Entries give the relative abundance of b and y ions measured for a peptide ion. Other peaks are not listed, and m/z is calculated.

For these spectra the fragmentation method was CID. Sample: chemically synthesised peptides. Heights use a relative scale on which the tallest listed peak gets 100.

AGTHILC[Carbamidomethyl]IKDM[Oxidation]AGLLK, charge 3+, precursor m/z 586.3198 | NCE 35
> m=184.090 i=4 = b4++
> m=187.144 i=5 = y3++
> m=230.114 i=9 = b3
> m=251.173 i=13 = y5++
> m=260.197 i=17 = y2
> m=297.174 i=6 = b6++
> m=367.172 i=18 = b4
> m=373.281 i=7 = y3
> m=377.189 i=6 = b7++
> m=382.205 i=11 = y7++
> m=430.302 i=14 = y4
> m=433.731 i=4 = b8++
> m=446.252 i=21 = y8++
> m=480.257 i=37 = b5
> m=501.340 i=30 = y5
> m=502.794 i=21 = y9++
> m=555.292 i=53 = b10++
> m=582.809 i=1 = y10++
> m=593.341 i=15 = b6
> m=628.810 i=15 = b11++
> m=639.351 i=95 = y11++
> m=648.375 i=21 = y6
> m=664.328 i=48 = b12++
> m=692.839 i=13 = b13++
> m=695.893 i=100 = y12++
> m=749.381 i=54 = b14++
> m=753.371 i=34 = b7
> m=763.402 i=51 = y7
> m=764.423 i=85 = y13++
> m=805.923 i=42 = b15++
> m=814.947 i=32 = y14++
> m=843.458 i=19 = y15++
> m=866.455 i=40 = b8
> m=891.497 i=19 = y8
> m=994.550 i=6 = b9
> m=1004.581 i=5 = y9
> m=1109.577 i=2 = b10
> m=1164.612 i=2 = y10
> m=1256.613 i=1 = b11
> m=1277.696 i=2 = y11

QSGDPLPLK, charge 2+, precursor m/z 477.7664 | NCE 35
> m=147.113 i=3 = y1
> m=216.098 i=3 = b2
> m=260.197 i=2 = y2
> m=273.119 i=1 = b3
> m=284.197 i=6 = y5++
> m=341.710 i=1 = y6++
> m=357.250 i=61 = y3
> m=370.221 i=17 = y7++
> m=388.146 i=13 = b4
> m=413.737 i=1 = y8++
> m=485.199 i=1 = b5
> m=567.386 i=100 = y5
> m=598.283 i=3 = b6
> m=682.413 i=1 = y6
> m=695.336 i=1 = b7
> m=739.435 i=10 = y7
> m=808.420 i=2 = b8
> m=826.467 i=2 = y8

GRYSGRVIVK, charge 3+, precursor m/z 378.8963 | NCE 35
> m=147.113 i=10 = y1
> m=180.136 i=1 = y3++
> m=189.100 i=1 = b3++
> m=214.130 i=1 = b2
> m=246.181 i=2 = y2
> m=261.127 i=1 = b5++
> m=336.232 i=1 = y6++
> m=339.178 i=6 = b6++
> m=359.265 i=4 = y3
> m=388.712 i=3 = b7++
> m=445.254 i=28 = b8++
> m=458.334 i=1 = y4
> m=461.279 i=3 = y8++
> m=464.225 i=1 = b4
> m=494.788 i=100 = b9++
> m=521.247 i=1 = b5
> m=539.330 i=3 = y9++
> m=671.456 i=1 = y6
> m=758.488 i=1 = y7
> m=776.416 i=1 = b7
> m=889.500 i=1 = b8
> m=921.552 i=1 = y8

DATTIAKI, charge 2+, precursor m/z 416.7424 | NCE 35
> m=132.102 i=27 = y1
> m=187.071 i=34 = b2
> m=222.663 i=1 = y4++
> m=260.197 i=29 = y2
> m=273.186 i=1 = y5++
> m=288.119 i=34 = b3
> m=323.710 i=21 = y6++
> m=331.234 i=47 = y3
> m=351.195 i=59 = b7++
> m=359.229 i=9 = y7++
> m=389.167 i=19 = b4
> m=444.318 i=32 = y4
> m=502.251 i=31 = b5
> m=545.366 i=63 = y5
> m=573.288 i=40 = b6
> m=646.413 i=93 = y6
> m=701.383 i=100 = b7
> m=717.451 i=1 = y7

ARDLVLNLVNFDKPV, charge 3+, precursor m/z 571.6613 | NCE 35
> m=172.090 i=1 = b3++
> m=172.121 i=1 = y3++
> m=215.139 i=28 = y2
> m=228.146 i=2 = b2
> m=278.166 i=1 = b5++
> m=303.168 i=1 = y5++
> m=334.708 i=1 = b6++
> m=343.172 i=10 = b3
> m=343.234 i=10 = y3
> m=360.190 i=9 = y6++
> m=391.730 i=5 = b7++
> m=409.724 i=10 = y7++
> m=448.272 i=52 = b8++
> m=456.257 i=3 = b4
> m=458.261 i=18 = y4
> m=466.266 i=3 = y8++
> m=497.806 i=59 = b9++
> m=523.287 i=5 = y9++
> m=554.827 i=26 = b10++
> m=555.325 i=19 = b5
> m=605.329 i=21 = y5
> m=628.362 i=14 = b11++
> m=629.364 i=3 = y11++
> m=668.409 i=8 = b6
> m=685.875 i=26 = b12++
> m=685.906 i=26 = y12++
> m=719.372 i=93 = y6
> m=743.419 i=1 = y13++
> m=749.922 i=100 = b13++
> m=782.452 i=13 = b7
> m=798.449 i=3 = b14++
> m=818.441 i=19 = y7
> m=821.470 i=1 = y14++
> m=895.536 i=23 = b8
> m=931.525 i=2 = y8
> m=994.604 i=9 = b9
> m=1045.568 i=1 = y9
> m=1108.647 i=2 = b10
> m=1158.652 i=1 = y10
> m=1255.716 i=2 = b11
> m=1257.720 i=1 = y11
> m=1370.743 i=3 = b12
> m=1370.804 i=3 = y12

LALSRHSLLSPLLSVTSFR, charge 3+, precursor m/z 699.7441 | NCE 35
> m=205.113 i=1 = y3++
> m=255.637 i=1 = y4++
> m=271.176 i=1 = b5++
> m=298.213 i=4 = b3
> m=305.171 i=3 = y5++
> m=322.187 i=4 = y2
> m=339.706 i=2 = b6++
> m=348.687 i=1 = y6++
> m=383.222 i=8 = b7++
> m=385.245 i=1 = b4
> m=405.229 i=1 = y7++
> m=409.219 i=10 = y3
> m=439.764 i=29 = b8++
> m=461.771 i=1 = y8++
> m=496.306 i=49 = b9++
> m=510.267 i=90 = y4
> m=510.298 i=90 = y9++
> m=539.822 i=82 = b10++
> m=541.346 i=7 = b5
> m=553.814 i=22 = y10++
> m=588.348 i=16 = b11++
> m=609.336 i=29 = y5
> m=610.356 i=10 = y11++
> m=644.890 i=100 = b12++
> m=678.405 i=38 = b6
> m=696.367 i=6 = y6
> m=710.414 i=3 = y13++
> m=744.948 i=34 = b14++
> m=765.437 i=11 = b7
> m=778.943 i=5 = y14++
> m=794.483 i=19 = b15++
> m=809.452 i=50 = y7
> m=845.007 i=17 = b16++
> m=856.994 i=2 = y15++
> m=878.521 i=13 = b8
> m=888.523 i=6 = b17++
> m=900.510 i=12 = y16++
> m=922.536 i=17 = y8
> m=957.052 i=9 = y17++
> m=962.057 i=4 = b18++
> m=991.605 i=25 = b9
> m=992.571 i=12 = y18++
> m=1019.588 i=64 = y9
> m=1078.637 i=35 = b10
> m=1106.620 i=30 = y10
> m=1175.690 i=1 = b11
> m=1219.704 i=9 = y11
> m=1288.774 i=1 = b12
> m=1332.789 i=1 = y12
> m=1401.858 i=1 = b13
> m=1419.821 i=1 = y13
> m=1488.890 i=1 = b14

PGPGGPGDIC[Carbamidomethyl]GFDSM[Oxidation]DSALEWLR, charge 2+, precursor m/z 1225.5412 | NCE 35
> m=366.177 i=4 = b5
> m=463.230 i=3 = b6
> m=474.282 i=15 = y3
> m=520.251 i=7 = b7
> m=603.325 i=9 = y4
> m=635.278 i=46 = b8
> m=669.803 i=1 = y11++
> m=716.409 i=8 = y5
> m=743.338 i=1 = y12++
> m=748.362 i=8 = b9
> m=787.446 i=6 = y6
> m=874.478 i=94 = y7
> m=908.393 i=6 = b10
> m=908.406 i=6 = y15++
> m=965.415 i=2 = b11
> m=989.505 i=7 = y8
> m=994.430 i=1 = y17++
> m=1042.956 i=14 = y18++
> m=1071.467 i=12 = y19++
> m=1112.483 i=9 = b12
> m=1136.541 i=6 = y9
> m=1148.504 i=100 = y21++
> m=1177.015 i=18 = y22++
> m=1223.573 i=1 = y10
> m=1227.510 i=5 = b13
> m=1314.542 i=2 = b14
> m=1338.599 i=13 = y11
> m=1461.577 i=2 = b15
> m=1485.668 i=3 = y12
> m=1542.689 i=16 = y13
> m=1576.604 i=33 = b16
> m=1663.636 i=1 = b17
> m=1702.720 i=15 = y14
> m=1734.673 i=2 = b18
> m=1815.804 i=34 = y15
> m=1847.757 i=4 = b19
> m=1930.831 i=2 = y16
> m=1976.800 i=6 = b20
> m=1987.852 i=1 = y17

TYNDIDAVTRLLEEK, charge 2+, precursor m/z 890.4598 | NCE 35
> m=265.118 i=3 = b2
> m=276.155 i=10 = y2
> m=379.161 i=3 = b3
> m=405.198 i=10 = y3
> m=494.188 i=25 = b4
> m=494.295 i=25 = y8++
> m=518.282 i=11 = y4
> m=575.280 i=7 = b10++
> m=587.327 i=7 = y10++
> m=607.272 i=10 = b5
> m=631.366 i=18 = y5
> m=643.869 i=34 = y11++
> m=688.364 i=9 = b12++
> m=701.383 i=9 = y12++
> m=722.299 i=26 = b6
> m=752.886 i=8 = b13++
> m=758.404 i=46 = y13++
> m=787.467 i=22 = y6
> m=793.336 i=10 = b7
> m=817.407 i=9 = b14++
> m=839.936 i=9 = y14++
> m=987.583 i=26 = y8
> m=993.452 i=5 = b9
> m=1058.620 i=100 = y9
> m=1149.553 i=16 = b10
> m=1173.647 i=66 = y10
> m=1262.638 i=23 = b11
> m=1286.731 i=24 = y11
> m=1375.722 i=52 = b12
> m=1401.758 i=8 = y12
> m=1504.764 i=66 = b13
> m=1515.801 i=15 = y13
> m=1633.807 i=27 = b14

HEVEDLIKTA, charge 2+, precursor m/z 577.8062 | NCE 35
> m=191.103 i=9 = y2
> m=267.109 i=18 = b2
> m=273.186 i=1 = y5++
> m=305.627 i=1 = b5++
> m=319.198 i=18 = y3
> m=362.169 i=1 = b6++
> m=366.177 i=4 = b3
> m=395.221 i=1 = y7++
> m=418.711 i=7 = b7++
> m=432.282 i=5 = y4
> m=482.759 i=16 = b8++
> m=495.220 i=9 = b4
> m=509.277 i=1 = y9++
> m=533.282 i=100 = b9++
> m=545.366 i=21 = y5
> m=610.247 i=16 = b5
> m=660.393 i=6 = y6
> m=723.331 i=20 = b6
> m=789.435 i=5 = y7
> m=836.415 i=100 = b7
> m=888.504 i=19 = y8
> m=964.510 i=40 = b8
> m=1017.546 i=9 = y9
> m=1065.557 i=1 = b9